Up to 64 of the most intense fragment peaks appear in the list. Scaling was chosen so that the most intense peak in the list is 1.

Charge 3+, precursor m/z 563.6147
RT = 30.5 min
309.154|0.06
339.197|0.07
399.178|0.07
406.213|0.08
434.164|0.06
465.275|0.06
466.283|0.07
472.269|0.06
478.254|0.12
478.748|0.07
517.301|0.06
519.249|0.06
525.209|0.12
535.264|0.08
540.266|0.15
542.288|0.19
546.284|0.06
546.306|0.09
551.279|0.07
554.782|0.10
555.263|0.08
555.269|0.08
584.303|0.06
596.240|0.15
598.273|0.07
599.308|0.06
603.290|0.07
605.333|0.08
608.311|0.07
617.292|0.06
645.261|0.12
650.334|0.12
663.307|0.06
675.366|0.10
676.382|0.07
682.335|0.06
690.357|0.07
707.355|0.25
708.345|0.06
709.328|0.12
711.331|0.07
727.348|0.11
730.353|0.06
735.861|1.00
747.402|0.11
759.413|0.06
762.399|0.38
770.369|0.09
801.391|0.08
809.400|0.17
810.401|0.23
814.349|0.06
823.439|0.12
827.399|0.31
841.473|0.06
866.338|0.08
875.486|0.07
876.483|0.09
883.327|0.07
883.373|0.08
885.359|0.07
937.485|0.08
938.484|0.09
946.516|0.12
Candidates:
#1 AFGNSEHAISASGEALK (99%)
Modifications: none; Formula: C72H113N21O26; Calculated mass: 1687.8166 Da; Precursor error: +3.4 ppm; Explained intensity: 37%; Measured neutral mass: 1687.822 Da; Order not shown by the fragments: S5-E6, A11-S12, G13-K17
Fragment assignments: 517.301 y5; 542.288 y11++; 650.334 y13++; 675.366 y7; 707.355 y14++; 727.348 y15-NH3++; 735.861 y15++; 762.399 y8; 809.400 y16++; 814.349 b8; 875.486 y9; 946.516 y10

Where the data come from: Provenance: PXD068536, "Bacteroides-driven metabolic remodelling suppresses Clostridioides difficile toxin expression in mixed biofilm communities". The sample was taken from Phocaeicola dorei CL02T00C15. Sample details: strain: CL02T00C15; medium: SAB+ broth. The proteins were cleaved with trypsin. Source instrument: timsTOF Pro.